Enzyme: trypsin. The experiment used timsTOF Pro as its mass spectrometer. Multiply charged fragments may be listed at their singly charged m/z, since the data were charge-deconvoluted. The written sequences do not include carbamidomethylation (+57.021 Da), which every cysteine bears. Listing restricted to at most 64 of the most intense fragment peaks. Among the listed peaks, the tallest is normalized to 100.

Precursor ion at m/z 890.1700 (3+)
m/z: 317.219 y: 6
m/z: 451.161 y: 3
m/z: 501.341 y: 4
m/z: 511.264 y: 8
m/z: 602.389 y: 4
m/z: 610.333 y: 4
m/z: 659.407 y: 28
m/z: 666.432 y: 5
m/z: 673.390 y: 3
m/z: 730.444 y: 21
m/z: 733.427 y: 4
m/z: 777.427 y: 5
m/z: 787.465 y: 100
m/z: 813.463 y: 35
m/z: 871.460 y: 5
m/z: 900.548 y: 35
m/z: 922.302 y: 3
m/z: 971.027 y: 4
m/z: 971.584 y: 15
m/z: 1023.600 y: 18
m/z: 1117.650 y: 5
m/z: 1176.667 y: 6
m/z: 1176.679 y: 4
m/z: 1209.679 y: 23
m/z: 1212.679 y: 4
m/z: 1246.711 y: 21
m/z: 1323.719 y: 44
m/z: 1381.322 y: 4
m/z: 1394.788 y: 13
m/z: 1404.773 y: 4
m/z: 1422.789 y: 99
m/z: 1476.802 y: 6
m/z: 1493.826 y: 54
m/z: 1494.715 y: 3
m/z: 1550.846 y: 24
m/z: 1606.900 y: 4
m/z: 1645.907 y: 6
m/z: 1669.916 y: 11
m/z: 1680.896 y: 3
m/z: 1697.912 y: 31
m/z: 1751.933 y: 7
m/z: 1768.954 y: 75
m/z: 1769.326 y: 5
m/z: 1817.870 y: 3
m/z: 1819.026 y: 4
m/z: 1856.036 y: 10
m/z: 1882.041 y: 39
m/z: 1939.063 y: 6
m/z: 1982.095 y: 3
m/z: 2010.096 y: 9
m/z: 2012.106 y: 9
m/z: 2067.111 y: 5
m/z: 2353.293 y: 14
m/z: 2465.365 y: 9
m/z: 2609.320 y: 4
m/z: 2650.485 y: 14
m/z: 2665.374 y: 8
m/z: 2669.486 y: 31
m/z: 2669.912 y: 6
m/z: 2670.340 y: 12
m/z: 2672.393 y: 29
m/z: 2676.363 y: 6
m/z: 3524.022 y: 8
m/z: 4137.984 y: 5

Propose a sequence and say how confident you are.
VRPTVLM(ox)PLWNVAGFALGAGTALLGK, 99%

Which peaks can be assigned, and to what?
y3 (317.219), y5 (501.341), internal-PLWN (511.264), y6 (602.389), internal-PLWNV (610.333), y7 (659.407), b6 (666.432), y15^2 (673.390), y8 (730.444), y9 (787.465), b7 (813.463), y10 (900.548), y11 (971.584), b9 (1023.600), b10 (1209.679), y14 (1246.711), b11 (1323.719), a12 (1394.788), b12-18 (1404.773), b12 (1422.789), b13-17 (1476.802), b13 (1493.826), b14 (1550.846), y17 (1645.907), a15 (1669.916), b15-17 (1680.896), b15 (1697.912), b16-17 (1751.933), b16 (1768.954), y19 (1856.036), b17 (1882.041), b18 (1939.063), a19 (1982.095), b19 (2010.096), b20 (2067.111), b24 (2465.365)

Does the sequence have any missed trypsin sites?
No.

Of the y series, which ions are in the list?
y3, y5, y6, y7, y8, y9, y10, y11, y14, y15, y17 and y19.